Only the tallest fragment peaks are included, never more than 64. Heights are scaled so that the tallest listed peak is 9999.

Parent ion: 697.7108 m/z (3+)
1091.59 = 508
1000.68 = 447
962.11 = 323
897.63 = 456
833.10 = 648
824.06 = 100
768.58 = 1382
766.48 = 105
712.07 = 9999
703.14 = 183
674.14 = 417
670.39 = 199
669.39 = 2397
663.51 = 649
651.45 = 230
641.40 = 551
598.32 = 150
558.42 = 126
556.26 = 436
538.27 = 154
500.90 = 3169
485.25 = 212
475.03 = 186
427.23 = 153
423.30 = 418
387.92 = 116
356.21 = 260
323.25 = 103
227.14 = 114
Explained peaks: 1000.68 is y6 | 500.90 is y6(2+) | 663.51 is y9(2+) +PLD | 712.07 is y10(2+) +P | 768.58 is y11(2+) +L | 833.10 is y12(2+) +E | 897.63 is y13(2+) +E | 962.11 is y14(2+) +E | 674.14 is y15(3+) +P | 427.23 is b4 | 556.26 is b5 +E | 669.39 is b6 +L | 1091.59 is b10 | 423.30 is b8-H2O(2+) | 641.40 is a6 | 670.39 is b6 iso1
Shortlist:
  APEEELPPLDPEEIRK[TMT6plex]	0.99
Mods: a TMT 6/10/11-plex tag on K16
Chemical formula: C90[13C]4H152N21[15N]O31
Calculated mass: 2090.1098 Da
Precursor mass error: +0.3 ppm
Explained intensity: 92%
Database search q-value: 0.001
Protein's organism: Homo sapiens

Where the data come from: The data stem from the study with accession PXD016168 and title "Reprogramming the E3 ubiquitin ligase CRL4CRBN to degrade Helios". The sample material stems from Homo sapiens. Digestion: trypsin. MS/MS on Orbitrap Fusion Lumos, fragmentation by CID. Fragment m/z values are accurate only to about 0.5.